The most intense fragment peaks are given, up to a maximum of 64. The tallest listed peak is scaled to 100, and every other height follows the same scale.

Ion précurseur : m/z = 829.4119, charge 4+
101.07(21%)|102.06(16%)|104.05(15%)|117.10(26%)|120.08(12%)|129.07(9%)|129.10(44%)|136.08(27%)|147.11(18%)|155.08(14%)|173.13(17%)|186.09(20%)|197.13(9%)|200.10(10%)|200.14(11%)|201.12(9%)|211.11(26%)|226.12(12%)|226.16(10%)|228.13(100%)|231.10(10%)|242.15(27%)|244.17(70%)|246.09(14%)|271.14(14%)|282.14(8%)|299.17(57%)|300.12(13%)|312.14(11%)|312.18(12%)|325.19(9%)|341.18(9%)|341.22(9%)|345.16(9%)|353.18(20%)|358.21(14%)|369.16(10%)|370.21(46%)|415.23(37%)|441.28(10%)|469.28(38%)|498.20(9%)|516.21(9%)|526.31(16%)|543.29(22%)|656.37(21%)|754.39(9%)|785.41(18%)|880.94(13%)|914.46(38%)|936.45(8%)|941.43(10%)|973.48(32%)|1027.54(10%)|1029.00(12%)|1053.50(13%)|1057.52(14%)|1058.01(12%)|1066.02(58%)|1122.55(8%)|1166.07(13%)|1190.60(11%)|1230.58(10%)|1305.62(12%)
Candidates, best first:
#1 VQAAVGPMTESLGQGQGQAAKDYIEELQGNPK (prob. 99%)
Modifications: none | Chemical formula: C141H228N40O50S | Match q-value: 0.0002 | From protein: Apolipoprotein A-II (LOC106605687, A0A1S3RYP1) | Residues the ladder does not order: V1-Q2, P7-M8, T9-E10, G13-Q14, G15-Q16, G17-K21
What each peak is: 147.11 y1 | 244.17 y2 | 358.21 y3 | 415.23 y4 | 543.29 y5 | 656.37 y6 | 785.41 y7 | 914.46 y8 | 1027.54 y9 | 1190.60 y10 | 1305.62 y11 | 880.94 y16^2 | 973.48 y18^2 | 1066.02 y20^2 | 1122.55 y21^2 | 1166.07 y22^2 | 228.13 b2 | 299.17 b3 | 370.21 b4 | 469.28 b5 | 526.31 b6 | 754.39 b8 | 129.10 y1-18 | 226.16 y2-18 | 341.18 y3-17 | 936.45 y17-17^2 | 1029.00 y19-17^2 | 1057.52 y20-17^2 | 211.11 b2-17 | 282.14 b3-17 | 353.18 b4-17 | 1053.50 b11-18 | 200.14 a2 | 441.28 a5 | 155.08 internal GP | 173.13 internal SL-28 | 186.09 internal GQ | 200.10 internal QA | 201.12 internal SL | 231.10 internal TE | 242.15 internal LQ | 271.14 internal QAA | 325.19 internal AVGP | 101.07 immonium Q | 102.06 immonium E | 104.05 immonium M | 136.08 immonium Y

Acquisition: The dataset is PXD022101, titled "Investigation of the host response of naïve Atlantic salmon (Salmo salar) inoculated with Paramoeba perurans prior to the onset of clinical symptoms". Sampled organism(s): Salmo salar. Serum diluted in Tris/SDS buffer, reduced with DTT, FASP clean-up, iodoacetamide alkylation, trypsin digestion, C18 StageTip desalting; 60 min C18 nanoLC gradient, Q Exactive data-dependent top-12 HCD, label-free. Conditions of this sample: material: blood serum. The enzyme used for digestion was trypsin. The measurements used Q Exactive as the mass spectrometer and HCD for fragmentation.